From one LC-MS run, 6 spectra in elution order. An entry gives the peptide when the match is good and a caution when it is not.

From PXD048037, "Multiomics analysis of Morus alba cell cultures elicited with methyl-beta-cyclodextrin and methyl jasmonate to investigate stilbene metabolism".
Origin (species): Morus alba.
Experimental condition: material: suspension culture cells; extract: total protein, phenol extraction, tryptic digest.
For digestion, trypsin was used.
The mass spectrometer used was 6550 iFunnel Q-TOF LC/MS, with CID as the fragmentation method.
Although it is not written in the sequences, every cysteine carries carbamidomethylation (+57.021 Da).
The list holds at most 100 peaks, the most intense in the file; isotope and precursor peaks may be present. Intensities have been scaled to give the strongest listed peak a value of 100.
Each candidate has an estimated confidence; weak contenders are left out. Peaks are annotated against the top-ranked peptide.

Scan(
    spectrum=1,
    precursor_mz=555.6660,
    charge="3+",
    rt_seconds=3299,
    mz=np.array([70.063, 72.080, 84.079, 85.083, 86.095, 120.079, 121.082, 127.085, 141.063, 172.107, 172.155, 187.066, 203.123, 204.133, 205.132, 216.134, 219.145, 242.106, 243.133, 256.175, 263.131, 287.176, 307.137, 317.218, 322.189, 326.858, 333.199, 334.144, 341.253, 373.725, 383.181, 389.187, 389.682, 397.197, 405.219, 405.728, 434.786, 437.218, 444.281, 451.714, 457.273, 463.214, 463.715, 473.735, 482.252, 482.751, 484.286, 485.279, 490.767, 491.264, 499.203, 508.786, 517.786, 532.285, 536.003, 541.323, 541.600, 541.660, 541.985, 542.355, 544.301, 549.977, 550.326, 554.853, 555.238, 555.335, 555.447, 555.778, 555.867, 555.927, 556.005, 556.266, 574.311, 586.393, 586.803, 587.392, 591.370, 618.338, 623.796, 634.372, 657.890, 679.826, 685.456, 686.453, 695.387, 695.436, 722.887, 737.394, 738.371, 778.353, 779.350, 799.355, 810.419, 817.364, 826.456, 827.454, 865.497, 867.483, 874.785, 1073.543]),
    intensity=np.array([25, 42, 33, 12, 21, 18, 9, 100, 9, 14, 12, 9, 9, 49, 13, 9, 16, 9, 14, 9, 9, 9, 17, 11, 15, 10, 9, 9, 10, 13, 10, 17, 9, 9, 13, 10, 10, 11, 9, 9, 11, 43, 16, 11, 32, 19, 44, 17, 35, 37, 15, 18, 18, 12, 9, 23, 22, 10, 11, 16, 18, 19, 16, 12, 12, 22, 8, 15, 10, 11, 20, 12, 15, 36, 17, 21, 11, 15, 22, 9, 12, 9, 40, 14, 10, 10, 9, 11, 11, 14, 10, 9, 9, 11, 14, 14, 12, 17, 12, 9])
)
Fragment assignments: y2+ +GK at 204.133 | y3+ +I at 317.218 | y6+ +GVL at 586.393 | y7+ +V at 685.456 | b2+ +RV at 256.175 | b4+ +EV at 484.286 | b6+ +PN at 695.387 | b7++ +N at 405.219 | b8++ +K[Carbamyl] at 490.767 | b11++ +VGV at 618.338 | b2-NH3++ at 120.079 | b8-NH3++ at 482.252 | prec-NH3+++ at 549.977 | imm. P at 70.063 | imm. V at 72.080 | imm. L/I at 86.095 | b8-NH3++ 13C at 482.751 | b8++ 13C at 491.264 | y6+ 13C at 587.392 | y7+ 13C at 686.453
Best match: RVEVPNNK[Carbamyl]VGVLIGK, 0.90
Monoisotopic mass: 1663.9733 Da
Error: +1.7 ppm
From protein: Far upstream element-binding protein 3 (L484_026110, W9RG82)
Protein positions: 176-190

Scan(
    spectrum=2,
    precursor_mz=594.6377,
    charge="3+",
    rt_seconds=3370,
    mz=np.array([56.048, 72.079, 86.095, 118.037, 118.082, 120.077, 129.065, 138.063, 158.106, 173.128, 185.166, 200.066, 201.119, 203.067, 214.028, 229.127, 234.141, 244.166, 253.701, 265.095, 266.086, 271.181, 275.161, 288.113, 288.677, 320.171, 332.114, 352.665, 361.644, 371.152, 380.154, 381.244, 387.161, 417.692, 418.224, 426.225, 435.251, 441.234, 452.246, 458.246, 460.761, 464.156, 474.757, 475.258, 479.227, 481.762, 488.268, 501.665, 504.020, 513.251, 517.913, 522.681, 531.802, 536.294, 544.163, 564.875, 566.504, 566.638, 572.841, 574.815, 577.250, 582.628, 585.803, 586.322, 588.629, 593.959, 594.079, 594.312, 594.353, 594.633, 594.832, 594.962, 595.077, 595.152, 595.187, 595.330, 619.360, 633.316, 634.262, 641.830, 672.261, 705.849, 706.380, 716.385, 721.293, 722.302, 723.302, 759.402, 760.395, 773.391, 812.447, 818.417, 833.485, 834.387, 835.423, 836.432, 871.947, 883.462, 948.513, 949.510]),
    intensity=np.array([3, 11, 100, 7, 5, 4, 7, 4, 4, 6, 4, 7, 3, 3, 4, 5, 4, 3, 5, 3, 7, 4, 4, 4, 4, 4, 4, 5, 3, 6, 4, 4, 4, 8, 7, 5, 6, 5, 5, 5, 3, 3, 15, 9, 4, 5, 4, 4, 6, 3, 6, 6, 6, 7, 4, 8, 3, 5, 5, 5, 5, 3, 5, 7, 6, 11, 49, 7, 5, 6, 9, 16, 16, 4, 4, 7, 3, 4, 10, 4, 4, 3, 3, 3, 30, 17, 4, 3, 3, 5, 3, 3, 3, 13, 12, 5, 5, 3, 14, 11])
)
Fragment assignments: y5+ at 634.262 | y6+ +S at 721.293 | y7++ +L at 417.692 | b2+ +LS at 201.119 | b7+ at 706.380 | b8+ +E at 835.423 | b9+ +L at 948.513 | b9++ at 474.757 | b11++ +LS at 574.815 | b3-H2O+ at 320.171 | a2+ at 173.128 | prec-H2O+++ at 588.629 | prec+++ at 594.633 | imm. L/I at 86.095 | b9++ 13C at 475.258 | y6+ 13C at 722.302 | y6+ 13C2 at 723.302 | b8+ 13C at 836.432 | b9+ 13C at 949.510
Best match: LSHPALSELLSDEDQK, 0.70

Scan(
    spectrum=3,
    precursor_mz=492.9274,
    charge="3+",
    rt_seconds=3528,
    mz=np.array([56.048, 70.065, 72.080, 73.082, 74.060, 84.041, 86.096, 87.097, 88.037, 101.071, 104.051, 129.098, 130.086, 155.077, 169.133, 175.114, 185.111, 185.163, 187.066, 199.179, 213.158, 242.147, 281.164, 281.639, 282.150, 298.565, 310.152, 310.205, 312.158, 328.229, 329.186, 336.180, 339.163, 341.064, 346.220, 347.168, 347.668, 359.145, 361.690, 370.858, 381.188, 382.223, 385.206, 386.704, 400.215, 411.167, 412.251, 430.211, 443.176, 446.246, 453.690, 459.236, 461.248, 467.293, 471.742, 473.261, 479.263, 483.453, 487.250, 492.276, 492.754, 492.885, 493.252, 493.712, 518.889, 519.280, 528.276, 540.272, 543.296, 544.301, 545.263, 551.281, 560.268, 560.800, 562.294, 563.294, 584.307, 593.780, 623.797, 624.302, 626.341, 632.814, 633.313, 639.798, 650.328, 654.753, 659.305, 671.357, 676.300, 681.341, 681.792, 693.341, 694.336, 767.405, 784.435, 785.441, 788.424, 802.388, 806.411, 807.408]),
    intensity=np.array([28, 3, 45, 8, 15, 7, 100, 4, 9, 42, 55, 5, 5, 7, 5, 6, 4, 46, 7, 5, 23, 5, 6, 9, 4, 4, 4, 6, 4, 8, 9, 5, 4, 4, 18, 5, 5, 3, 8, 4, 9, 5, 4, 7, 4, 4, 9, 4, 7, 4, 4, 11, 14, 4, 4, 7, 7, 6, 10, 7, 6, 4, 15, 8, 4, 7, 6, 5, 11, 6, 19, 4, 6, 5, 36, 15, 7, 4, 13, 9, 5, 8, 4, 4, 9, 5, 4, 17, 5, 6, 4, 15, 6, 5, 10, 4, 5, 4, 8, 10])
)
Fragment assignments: y2+ +K[Carbamyl]R at 346.220 | y3+ +D at 461.248 | y4+ +T at 562.294 | y5+ +M at 693.341 | y5++ at 347.168 | y6+ +L at 806.411 | y10++ at 632.814 | b2+ +VL at 213.158 | b4+ +QA at 412.251 | b5+ +M at 543.296 | b6+ +Q at 671.357 | b7+ +L at 784.435 | y4-NH3+ at 545.263 | y5-NH3+ at 676.300 | y6-H2O+ at 788.424 | y7-NH3++ at 459.236 | y9-NH3++ at 560.268 | y10-H2O++ at 623.797 | b7-NH3+ at 767.405 | a2+ at 185.163 | prec-NH3+++ at 487.250 | internal LQ at 242.147 | imm. V at 72.080 | imm. T at 74.060 | imm. L/I at 86.096 | imm. Q at 101.071 | imm. M at 104.051 | imm. V 13C at 73.082 | b5+ 13C at 544.301 | y4+ 13C at 563.294 | y10-H2O++ 13C at 624.302 | y10++ 13C at 633.313 | b7+ 13C at 785.441
Best match: VLQAMQLMTDK[Carbamyl]R, 0.90
Monoisotopic mass: 1475.7589 Da
Error: +1.0 ppm
From protein: CBS domain-containing protein CBSX3 (L484_022685, W9R5S5)
Protein positions: 150-161

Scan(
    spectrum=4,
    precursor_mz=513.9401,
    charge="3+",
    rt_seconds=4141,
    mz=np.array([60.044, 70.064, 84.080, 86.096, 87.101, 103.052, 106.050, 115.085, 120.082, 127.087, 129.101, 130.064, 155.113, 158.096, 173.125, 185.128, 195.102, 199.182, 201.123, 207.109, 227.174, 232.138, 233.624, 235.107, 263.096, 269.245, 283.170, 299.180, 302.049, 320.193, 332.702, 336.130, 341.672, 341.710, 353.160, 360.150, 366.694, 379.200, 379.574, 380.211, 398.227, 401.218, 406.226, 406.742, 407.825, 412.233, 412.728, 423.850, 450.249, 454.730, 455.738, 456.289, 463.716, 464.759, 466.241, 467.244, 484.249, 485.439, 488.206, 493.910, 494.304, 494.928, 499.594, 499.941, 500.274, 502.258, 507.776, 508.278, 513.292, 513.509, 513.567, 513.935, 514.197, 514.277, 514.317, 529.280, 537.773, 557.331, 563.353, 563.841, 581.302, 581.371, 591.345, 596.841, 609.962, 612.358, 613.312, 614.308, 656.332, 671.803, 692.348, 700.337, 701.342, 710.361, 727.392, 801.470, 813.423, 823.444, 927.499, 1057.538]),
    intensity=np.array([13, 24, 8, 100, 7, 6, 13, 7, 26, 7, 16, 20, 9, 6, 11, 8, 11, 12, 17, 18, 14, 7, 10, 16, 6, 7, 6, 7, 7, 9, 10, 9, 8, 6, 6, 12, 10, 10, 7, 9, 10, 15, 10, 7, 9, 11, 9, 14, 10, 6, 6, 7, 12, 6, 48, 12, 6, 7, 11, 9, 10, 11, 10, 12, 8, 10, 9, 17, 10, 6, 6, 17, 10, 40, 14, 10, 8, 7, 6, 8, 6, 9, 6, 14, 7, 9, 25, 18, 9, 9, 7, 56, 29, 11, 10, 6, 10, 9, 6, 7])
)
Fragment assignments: y2+ +GR at 232.138 | y4+ +SF at 466.241 | y4++ at 233.624 | y5+ +F at 613.312 | y6+ +S at 700.337 | y7+ +L at 813.423 | y11++ at 656.332 | b6+ at 727.392 | b8+ +LS at 927.499 | b10++ +FS at 581.302 | y6-H2O++ at 341.672 | b6-NH3+ at 710.361 | b7-NH3+ at 823.444 | b7-NH3++ at 412.233 | b8-NH3++ at 455.738 | b9-NH3+ at 1057.538 | b9-NH3++ at 529.280 | imm. S at 60.044 | imm. P at 70.064 | imm. K-NH3 at 84.080 | imm. L/I at 86.096 | imm. F at 120.082 | y4+ 13C at 467.244 | y6+ 13C at 701.342
Best match: GK[Carbamyl]KPWSLSFSFGR, 0.60; alternatively GKK[Carbamyl]PWSLSFSFGR, 0.20; alternatively [Carbamyl]-GKKPWSLSFSFGR, 0.05
These differ only in where the modification sits.
From protein: Fructose-bisphosphate aldolase (L484_013807, W9R450)
Protein positions: 286-298

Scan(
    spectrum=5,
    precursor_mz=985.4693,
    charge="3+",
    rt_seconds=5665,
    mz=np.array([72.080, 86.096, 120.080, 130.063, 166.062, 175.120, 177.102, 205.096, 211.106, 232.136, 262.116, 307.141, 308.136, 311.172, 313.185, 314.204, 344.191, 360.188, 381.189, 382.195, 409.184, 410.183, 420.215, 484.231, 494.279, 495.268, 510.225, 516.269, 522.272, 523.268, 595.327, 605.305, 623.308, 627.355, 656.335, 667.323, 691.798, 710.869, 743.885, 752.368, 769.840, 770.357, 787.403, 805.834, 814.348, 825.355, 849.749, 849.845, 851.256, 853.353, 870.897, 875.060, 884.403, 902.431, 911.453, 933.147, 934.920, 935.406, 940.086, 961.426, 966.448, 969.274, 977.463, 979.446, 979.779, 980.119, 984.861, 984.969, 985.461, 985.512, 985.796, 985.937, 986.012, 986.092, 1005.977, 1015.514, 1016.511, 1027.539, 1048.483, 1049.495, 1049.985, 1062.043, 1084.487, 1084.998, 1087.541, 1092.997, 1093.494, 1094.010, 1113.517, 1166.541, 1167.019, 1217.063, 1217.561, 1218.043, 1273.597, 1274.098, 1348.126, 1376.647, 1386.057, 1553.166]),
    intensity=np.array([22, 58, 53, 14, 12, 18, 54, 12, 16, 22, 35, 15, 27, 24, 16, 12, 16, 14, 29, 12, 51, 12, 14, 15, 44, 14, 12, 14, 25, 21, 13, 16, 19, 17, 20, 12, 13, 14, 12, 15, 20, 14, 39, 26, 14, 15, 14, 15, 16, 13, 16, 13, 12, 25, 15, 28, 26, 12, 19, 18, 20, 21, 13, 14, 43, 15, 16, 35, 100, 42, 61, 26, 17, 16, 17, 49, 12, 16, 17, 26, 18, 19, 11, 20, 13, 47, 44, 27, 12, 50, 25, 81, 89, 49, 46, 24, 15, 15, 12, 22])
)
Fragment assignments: y1+ +R at 175.120 | y2+ +G at 232.136 | y9++ at 510.225 | b2+ +GF at 205.096 | b3+ +G at 262.116 | b4+ +F at 409.184 | b5+ +I at 522.272 | a2+ at 177.102 | a4+ at 381.189 | imm. V at 72.080 | imm. L/I at 86.096 | imm. F at 120.080 | a4+ 13C at 382.195
Best match: GFGFISFLTTESAESAVSTMDGQDLQGR via the M+3 peak, 0.25

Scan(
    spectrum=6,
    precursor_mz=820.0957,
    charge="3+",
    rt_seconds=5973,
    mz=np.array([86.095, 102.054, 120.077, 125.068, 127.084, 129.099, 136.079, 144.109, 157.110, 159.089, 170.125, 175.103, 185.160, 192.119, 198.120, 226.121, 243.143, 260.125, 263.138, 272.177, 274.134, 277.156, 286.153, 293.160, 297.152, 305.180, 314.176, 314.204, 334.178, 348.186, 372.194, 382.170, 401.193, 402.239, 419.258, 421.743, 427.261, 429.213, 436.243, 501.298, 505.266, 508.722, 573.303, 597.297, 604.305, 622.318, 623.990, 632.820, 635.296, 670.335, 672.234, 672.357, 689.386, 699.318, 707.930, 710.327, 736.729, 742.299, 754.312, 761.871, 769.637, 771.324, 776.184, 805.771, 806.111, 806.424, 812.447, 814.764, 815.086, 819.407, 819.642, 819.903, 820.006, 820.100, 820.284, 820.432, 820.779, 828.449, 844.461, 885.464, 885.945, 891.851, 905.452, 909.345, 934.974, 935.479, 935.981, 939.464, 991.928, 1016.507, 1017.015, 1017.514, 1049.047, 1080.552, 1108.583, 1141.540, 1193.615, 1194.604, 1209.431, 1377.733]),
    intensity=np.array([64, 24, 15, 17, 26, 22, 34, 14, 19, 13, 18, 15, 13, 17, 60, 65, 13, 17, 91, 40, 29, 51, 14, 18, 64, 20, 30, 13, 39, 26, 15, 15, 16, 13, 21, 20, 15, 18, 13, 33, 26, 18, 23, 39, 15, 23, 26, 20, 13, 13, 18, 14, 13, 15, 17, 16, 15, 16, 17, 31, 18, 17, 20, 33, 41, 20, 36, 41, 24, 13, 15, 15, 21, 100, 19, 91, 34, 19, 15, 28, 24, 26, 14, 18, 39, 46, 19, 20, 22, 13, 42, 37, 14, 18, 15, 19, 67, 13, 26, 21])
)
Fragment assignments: -
Best match: unassigned